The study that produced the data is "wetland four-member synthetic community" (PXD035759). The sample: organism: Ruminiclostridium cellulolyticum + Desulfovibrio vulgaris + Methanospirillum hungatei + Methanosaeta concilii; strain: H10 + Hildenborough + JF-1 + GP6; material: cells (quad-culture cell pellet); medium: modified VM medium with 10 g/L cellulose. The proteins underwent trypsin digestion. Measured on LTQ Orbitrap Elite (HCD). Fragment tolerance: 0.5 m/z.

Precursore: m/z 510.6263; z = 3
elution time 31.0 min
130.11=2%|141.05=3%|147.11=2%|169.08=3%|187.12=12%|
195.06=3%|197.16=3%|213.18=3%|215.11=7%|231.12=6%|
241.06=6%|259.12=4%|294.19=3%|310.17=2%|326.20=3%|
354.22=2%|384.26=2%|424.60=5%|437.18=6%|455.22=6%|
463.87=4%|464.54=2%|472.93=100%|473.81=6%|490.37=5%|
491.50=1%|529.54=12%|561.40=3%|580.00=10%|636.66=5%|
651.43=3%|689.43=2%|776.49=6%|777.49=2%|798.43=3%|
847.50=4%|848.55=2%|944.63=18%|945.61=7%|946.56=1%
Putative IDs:
- EEITIPASKAPVFK (90%)
Modified residues: none | Calculated monoisotopic mass: 1528.8501 Da | Precursor error: +4.6 ppm | Bonds covered: 12 of 13
Annotated peaks: 472.93 y9 2+, 944.63 y9, 529.54 y10 2+, 580.00 y11 2+, 945.61 y9 13C, 241.06 b2-H2O, 231.12 a2, 455.22 b4-H2O, 776.49 y7, 636.66 y12 2+, 490.37 y4, 847.50 y8, 259.12 b2, 463.87 y9-H2O 2+, 197.16 y3 2+, 561.40 y5, 294.19 y2, 147.11 y1, 848.55 y8 13C, 777.49 y7 13C, 689.43 y6, 491.50 y4 13C